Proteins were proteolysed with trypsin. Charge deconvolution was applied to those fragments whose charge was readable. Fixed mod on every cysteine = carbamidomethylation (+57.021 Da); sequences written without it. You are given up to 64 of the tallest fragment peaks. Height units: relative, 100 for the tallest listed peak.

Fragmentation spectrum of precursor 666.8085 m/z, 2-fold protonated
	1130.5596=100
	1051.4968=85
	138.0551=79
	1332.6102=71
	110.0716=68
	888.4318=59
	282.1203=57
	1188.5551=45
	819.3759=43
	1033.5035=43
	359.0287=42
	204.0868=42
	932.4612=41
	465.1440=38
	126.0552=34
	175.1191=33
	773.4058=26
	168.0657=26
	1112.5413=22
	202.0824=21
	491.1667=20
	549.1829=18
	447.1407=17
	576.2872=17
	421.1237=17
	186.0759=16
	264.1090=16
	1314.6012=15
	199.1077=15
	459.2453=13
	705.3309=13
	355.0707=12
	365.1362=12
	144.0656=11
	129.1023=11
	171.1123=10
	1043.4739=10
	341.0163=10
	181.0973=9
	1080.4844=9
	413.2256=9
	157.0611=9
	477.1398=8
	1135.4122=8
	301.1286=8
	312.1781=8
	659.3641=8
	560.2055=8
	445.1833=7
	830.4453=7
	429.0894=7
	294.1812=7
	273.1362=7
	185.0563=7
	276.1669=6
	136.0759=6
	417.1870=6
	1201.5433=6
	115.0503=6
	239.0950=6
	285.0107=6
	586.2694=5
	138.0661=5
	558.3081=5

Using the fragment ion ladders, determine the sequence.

With m/z 666.8085 and charge 2+, the precursor has a neutral mass of 1331.602 Da.

y ladder, starting at 19.018 for water plus a proton, read from the C-terminus:
y1 175.1191: +156.1013 = R
y2 312.1781: +137.0590 = H
y3 459.2453: +147.0672 = F
y5 659.3641: +200.1188 = possibly L/I + S, or T + V
y6 773.4058: +114.0417 = N
y7 888.4318: +115.0260 = D
y8 1051.4968: +163.0650 = Y
y9 1188.5551: +137.0583 = H
Remainder from the last y ion to MH+: 144.05 = possibly G + S

b series from the N-terminal end, starting value H+ (1.007):
b(n) 282.1203: +281.1130 = a gap of unknown composition
b(n) 445.1833: +163.0630 = Y
b(n) 560.2055: +115.0222 = D

That gives [144.05]HYDN[200.1188]FHR; these steps do not settle the rest.

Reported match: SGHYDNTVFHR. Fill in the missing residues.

144.05 = SG (calculated 144.053)
200.1188 = TV (calculated 200.116)
Its calculated mass is 1331.601 Da, and the precursor gives 1331.602.

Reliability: high, 99%
Peak identities:
mz,ion
175.1191,y1
312.1781,y2
459.2453,y3
659.3641,y5
773.4058,y6
888.4318,y7
1051.4968,y8
1188.5551,y9
282.1203,b3
445.1833,b4
560.2055,b5
586.2694,y9-NH3(2+)
264.1090,b3-H2O
417.1870,a4
1332.6102,precursor
110.0716,H immonium
136.0759,Y immonium